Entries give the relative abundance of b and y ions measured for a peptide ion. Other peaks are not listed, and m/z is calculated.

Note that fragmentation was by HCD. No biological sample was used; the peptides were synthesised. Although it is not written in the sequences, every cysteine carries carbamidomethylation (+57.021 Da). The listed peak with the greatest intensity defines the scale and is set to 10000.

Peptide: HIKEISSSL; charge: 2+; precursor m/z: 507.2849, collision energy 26
110.071 (3999) [imm H]
132.102 (3301) [y1+]
219.134 (10000) [y2+]
251.150 (5801) [b2+]
306.166 (2100) [y3+]
354.706 (1899) [b6++]
379.245 (400) [b3+]
393.198 (800) [y4+]
398.222 (3701) [b7++]
441.738 (6499) [b8++]
506.282 (500) [y5+]
508.288 (1300) [b4+]
621.372 (4099) [b5+]
708.404 (3999) [b6+]
763.420 (7900) [y7+]
795.436 (5498) [b7+]
876.504 (4299) [y8+]
882.468 (2400) [b8+]

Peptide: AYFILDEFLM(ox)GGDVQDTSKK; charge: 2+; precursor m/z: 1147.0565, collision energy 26
147.113 (1471) [y1+]
235.108 (1912) [b2+]
275.208 (588) [y2+]
362.240 (2059) [y3+]
382.176 (9414) [b3+]
463.287 (5586) [y4+]
495.260 (6323) [b4+]
578.314 (2793) [y5+]
608.344 (2942) [b5+]
706.373 (3823) [y6+]
723.371 (3088) [b6+]
785.875 (735) [y14++]
805.441 (5146) [y7+]
843.388 (2646) [y15++]
852.414 (3970) [b7+]
899.930 (3823) [y16++]
920.468 (1471) [y8+]
956.472 (3530) [y17++]
977.490 (8237) [y9+]
999.482 (4707) [b8+]
1030.006 (5737) [y18++]
1034.511 (10000) [y10+]
1074.004 (2646) [b19++]
1111.538 (588) [y19++]
1112.566 (4558) [b9+]
1181.547 (7500) [y11+]
1259.602 (1912) [b10+]
1294.631 (5586) [y12+]
1441.699 (3823) [y13+]
1488.672 (1471) [b13+]
1570.742 (2354) [y14+]
1685.769 (1912) [y15+]
1798.853 (588) [y16+]

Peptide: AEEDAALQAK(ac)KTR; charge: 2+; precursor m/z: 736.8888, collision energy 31
175.119 (1300) [y1+]
201.087 (4700) [b2+]
276.167 (2000) [y2+]
330.130 (1300) [b3+]
387.235 (300) [y6++]
404.262 (1700) [y3+]
443.777 (1000) [y7++]
445.157 (1899) [b4+]
479.296 (1600) [y8++]
514.814 (3999) [y9++]
516.194 (2200) [b5+]
572.328 (3000) [y10++]
574.367 (2100) [y4+]
587.231 (2400) [b6+]
636.849 (6499) [y11++]
645.404 (5200) [y5+]
700.315 (1200) [b7+]
701.370 (2000) [y12++]
773.463 (10000) [y6+]
828.373 (300) [b8+]
886.547 (9800) [y7+]
899.411 (600) [b9+]
957.584 (8701) [y8+]
1028.621 (3701) [y9+]
1143.648 (3799) [y10+]
1272.691 (3101) [y11+]
1298.659 (300) [b12+]

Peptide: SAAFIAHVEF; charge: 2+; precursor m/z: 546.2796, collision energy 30
159.076 (10000) [b2+]
166.086 (3000) [y1+]
230.114 (5898) [b3+]
295.129 (100) [y2+]
349.685 (100) [b7++]
358.192 (100) [y6++]
377.182 (1300) [b4+]
394.197 (200) [y3+]
431.727 (400) [y7++]
467.245 (100) [y8++]
490.266 (200) [b5+]
531.256 (2100) [y4+]
561.303 (100) [b6+]
602.293 (2600) [y5+]
698.362 (800) [b7+]
715.377 (2900) [y6+]
797.430 (400) [b8+]
862.446 (2300) [y7+]
926.473 (700) [b9+]
933.483 (2400) [y8+]
1004.520 (100) [y9+]

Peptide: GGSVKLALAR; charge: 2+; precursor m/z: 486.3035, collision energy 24
175.119 (1700) [y1+]
202.082 (1500) [b3+]
246.156 (700) [y2+]
301.151 (2200) [b4+]
336.232 (2600) [y6++]
359.240 (1500) [y3+]
385.766 (1801) [y7++]
429.246 (400) [b5+]
429.282 (3201) [y8++]
430.277 (5898) [y4+]
457.793 (1100) [y9++]
542.330 (2300) [b6+]
543.361 (10000) [y5+]
613.367 (1200) [b7+]
671.456 (8198) [y6+]
726.451 (600) [b8+]
770.525 (600) [y7+]
797.488 (900) [b9+]
857.557 (200) [y8+]

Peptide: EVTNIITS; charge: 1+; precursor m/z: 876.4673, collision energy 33
207.098 (600) [y2+]
229.118 (3701) [b2+]
320.182 (200) [y3+]
330.166 (2100) [b3+]
444.209 (8101) [b4+]
557.293 (10000) [b5+]
670.377 (800) [b6+]
771.425 (200) [b7+]

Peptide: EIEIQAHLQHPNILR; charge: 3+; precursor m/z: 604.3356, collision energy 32
175.119 (4431) [y1+]
243.134 (1266) [b2+]
288.203 (1013) [y2+]
306.695 (2786) [y5++]
372.177 (1646) [b3+]
375.224 (1393) [y6++]
495.796 (1646) [y8++]
515.330 (1266) [y4+]
564.325 (5190) [y9++]
599.844 (6201) [y10++]
612.383 (9492) [y5+]
663.873 (6074) [y11++]
720.415 (4431) [y12++]
749.442 (3164) [y6+]
784.936 (10000) [y13++]
877.500 (4683) [y7+]
990.584 (2786) [y8+]
1127.643 (1519) [y9+]

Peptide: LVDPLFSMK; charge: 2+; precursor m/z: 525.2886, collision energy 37
147.113 (4099) [y1+]
213.160 (5298) [b2+]
278.153 (2600) [y2+]
328.187 (1600) [b3+]
361.699 (1200) [y6++]
365.185 (6099) [y3+]
425.239 (200) [b4+]
512.254 (6401) [y4+]
625.338 (1801) [y5+]
722.391 (10000) [y6+]
837.417 (4099) [y7+]
936.486 (1500) [y8+]

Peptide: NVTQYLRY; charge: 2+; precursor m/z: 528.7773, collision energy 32
182.081 (300) [y1+]
214.119 (1500) [b2+]
315.166 (300) [b3+]
338.182 (500) [y2+]
451.266 (700) [y3+]
614.330 (2000) [y4+]
742.388 (2200) [y5+]
843.436 (10000) [y6+]
942.504 (200) [y7+]

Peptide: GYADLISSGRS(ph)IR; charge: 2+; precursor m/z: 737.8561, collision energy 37
175.119 (9399) [y1+]
221.092 (10000) [b2+]
288.203 (4199) [y2+]
292.129 (3000) [b3+]
407.156 (7100) [b4+]
520.240 (3701) [b5+]
534.782 (1100) [y9++]
668.324 (600) [y5+]
720.356 (800) [b7+]
842.388 (1801) [y7+]
955.472 (1000) [y8+]

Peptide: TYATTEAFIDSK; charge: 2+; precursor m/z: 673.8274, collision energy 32
147.113 (600) [y1+]
234.145 (2200) [y2+]
265.118 (10000) [b2+]
336.155 (2600) [b3+]
349.172 (3401) [y3+]
437.203 (400) [b4+]
455.729 (200) [y8++]
462.256 (2800) [y4+]
609.324 (2800) [y5+]
680.361 (3101) [y6+]
809.404 (2200) [y7+]
910.452 (3501) [y8+]
1011.499 (4900) [y9+]
1082.536 (8701) [y10+]
1245.600 (200) [y11+]

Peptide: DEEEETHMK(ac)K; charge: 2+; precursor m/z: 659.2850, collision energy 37
147.113 (2500) [y1+]
245.077 (10000) [b2+]
317.218 (5498) [y2+]
343.686 (600) [y5++]
374.119 (2300) [b3+]
408.208 (300) [y6++]
448.259 (5298) [y3+]
472.729 (400) [y7++]
503.162 (700) [b4+]
537.250 (600) [y8++]
585.318 (4099) [y4+]
601.772 (300) [y9++]
686.365 (3999) [y5+]
733.252 (300) [b6+]
815.408 (3201) [y6+]
870.311 (700) [b7+]
944.451 (3101) [y7+]
1001.352 (400) [b8+]
1073.493 (2500) [y8+]
1171.457 (400) [b9+]

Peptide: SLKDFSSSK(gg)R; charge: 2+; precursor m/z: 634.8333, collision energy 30
175.119 (500) [y1+]
201.123 (500) [b2+]
329.218 (300) [b3+]
444.245 (2100) [b4+]
504.289 (400) [y3+]
534.775 (10000) [y8++]
591.321 (3101) [y4+]
678.353 (4099) [y5+]
825.421 (4700) [y6+]
940.448 (9199) [y7+]
1068.543 (2300) [y8+]